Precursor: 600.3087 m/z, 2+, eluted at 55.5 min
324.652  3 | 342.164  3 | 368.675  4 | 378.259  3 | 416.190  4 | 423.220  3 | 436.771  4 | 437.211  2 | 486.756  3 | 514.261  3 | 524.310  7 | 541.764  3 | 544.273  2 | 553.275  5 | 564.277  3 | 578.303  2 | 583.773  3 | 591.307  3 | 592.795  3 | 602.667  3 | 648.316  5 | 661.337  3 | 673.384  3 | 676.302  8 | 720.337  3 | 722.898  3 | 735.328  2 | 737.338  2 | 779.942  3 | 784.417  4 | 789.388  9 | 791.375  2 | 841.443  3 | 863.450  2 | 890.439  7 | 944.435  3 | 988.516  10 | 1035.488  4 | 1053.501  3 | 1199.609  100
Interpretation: QT(-h2o)FGPYLTYK, probable, 90%
Calculated monoisotopic mass: 1198.6023 Da | Precursor mass error: +0.5 ppm | Bonds covered: 7 of 9 | Organism: Flavobacterium johnsoniae | Neutral mass: 1198.603 Da | Order not fixed by the main ion series: Q1-T2, P5-Y6
Explained peaks: precursor+ = 1199.609, y8+ = 988.516, b7+ = 789.388, b6+ = 676.302, y4+ = 524.310, b8+ = 890.439, a6+ = 648.316, y6+ = 784.417, b4+ = 416.190, b9-H2O+ = 1035.488, b9+ = 1053.501, precursor-H2O++ = 591.307, y7+ = 841.443

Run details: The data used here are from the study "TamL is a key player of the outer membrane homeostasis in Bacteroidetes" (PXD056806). The material is from Flavobacterium johnsoniae. Recorded for this sample: medium: CYE medium. Proteolysis: trypsin. Source instrument: timsTOF Pro.